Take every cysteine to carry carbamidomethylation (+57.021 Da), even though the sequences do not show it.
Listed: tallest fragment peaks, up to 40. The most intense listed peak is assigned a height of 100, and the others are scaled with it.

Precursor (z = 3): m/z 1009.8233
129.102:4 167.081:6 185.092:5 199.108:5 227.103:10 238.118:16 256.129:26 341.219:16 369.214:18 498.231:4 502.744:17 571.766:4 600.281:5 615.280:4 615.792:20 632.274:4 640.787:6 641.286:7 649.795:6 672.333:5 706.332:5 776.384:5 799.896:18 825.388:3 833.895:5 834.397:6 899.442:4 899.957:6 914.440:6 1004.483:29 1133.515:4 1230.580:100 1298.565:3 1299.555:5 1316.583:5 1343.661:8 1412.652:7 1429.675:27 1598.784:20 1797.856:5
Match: KDCPVSNINNSSIPSALPEPMTASEAAAR
ID confidence: 0.90
Other contenders: n/a
Mods: only the fixed ones
Chemical formula: C125H207N37O46S2
Explained intensity: 87%
Backbone bonds with an ion: 11 of 28
From protein: BMP-2-inducible protein kinase (BMP2K, Q9NSY1)
Position in protein: 321-349
Neutral mass: 3026.448 Da
Order taken from the database: K1-V5, S6-I8, P14-A16, P20-M21, T22-R29
Identified fragments: 167.081 is internal PS-H2O | 185.092 is internal PS | 227.103 is b2-NH3+ | 238.118 is internal PSA-H2O | 256.129 is internal PSA | 369.214 is internal IPSA | 502.744 is y10++ | 571.766 is b10++ | 600.281 is b5+ | 615.280 is b11++ | 615.792 is y12++ | 649.795 is b12-H2O++ | 672.333 is y13++ | 706.332 is b13-H2O++ | 776.384 is y8+ | 799.896 is y16++ | 833.895 is b16-H2O++ | 834.397 is b16-H2O++ iso1 | 899.442 is b17++ | 899.957 is y18++ | 914.440 is b8+ | 1004.483 is y10+ | 1133.515 is y11+ | 1230.580 is y12+ | 1299.555 is b12-NH3+ | 1316.583 is b12+ | 1343.661 is y13+ | 1412.652 is b13-NH3+ | 1429.675 is b13+ | 1598.784 is y16+

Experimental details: The sample was sourced from Homo sapiens. Peptides were produced with trypsin as the protease. Precursor fragmentation: HCD.